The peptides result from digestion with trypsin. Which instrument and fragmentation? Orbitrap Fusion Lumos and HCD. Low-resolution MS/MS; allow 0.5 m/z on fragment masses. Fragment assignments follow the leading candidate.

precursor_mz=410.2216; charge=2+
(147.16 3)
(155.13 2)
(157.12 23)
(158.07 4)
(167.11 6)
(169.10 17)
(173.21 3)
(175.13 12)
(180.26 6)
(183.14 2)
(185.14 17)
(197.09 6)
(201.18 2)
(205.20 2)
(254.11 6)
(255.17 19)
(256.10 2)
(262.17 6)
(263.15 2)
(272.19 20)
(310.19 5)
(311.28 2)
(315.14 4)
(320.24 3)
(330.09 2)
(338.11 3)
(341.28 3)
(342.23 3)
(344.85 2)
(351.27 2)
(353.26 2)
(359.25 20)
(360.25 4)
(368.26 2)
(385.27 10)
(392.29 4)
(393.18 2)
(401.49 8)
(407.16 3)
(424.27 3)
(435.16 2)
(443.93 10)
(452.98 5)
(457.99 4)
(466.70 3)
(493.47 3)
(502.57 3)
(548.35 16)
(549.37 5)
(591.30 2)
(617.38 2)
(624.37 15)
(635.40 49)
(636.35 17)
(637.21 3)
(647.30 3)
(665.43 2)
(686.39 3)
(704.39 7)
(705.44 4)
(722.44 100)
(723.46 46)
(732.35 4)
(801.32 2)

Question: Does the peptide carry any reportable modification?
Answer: No, there is none to report.

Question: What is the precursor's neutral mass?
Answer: M = (m/z − 1.00728) × 2 = 818.429 Da.

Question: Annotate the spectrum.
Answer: 175.13 y1 +R, 385.27 y3 +LP, 635.40 y5 +SY, 722.44 y6 +S, 185.14 b2 +PS, 435.16 b4 +SY, 368.26 y3-NH3, 704.39 y6-H2O, 167.11 b2-H2O, 157.12 a2 or y1-H2O, 255.17 y2-NH3 or b3-NH3, 272.19 b3 or y2, 548.35 y4 or b5, 636.35 y5 isotope, 723.46 y6 isotope

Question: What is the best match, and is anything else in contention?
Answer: PSSYLPR
Reliability: 99%
Not ruled out: none close

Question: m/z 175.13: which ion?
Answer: m/z: 175.13 | Ion: y1 | Description: the last residue (R), charge 1+

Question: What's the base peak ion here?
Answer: The peak at m/z 722.44 is the ion y6, which here means the last 6 residues (SSYLPR), charge 1+.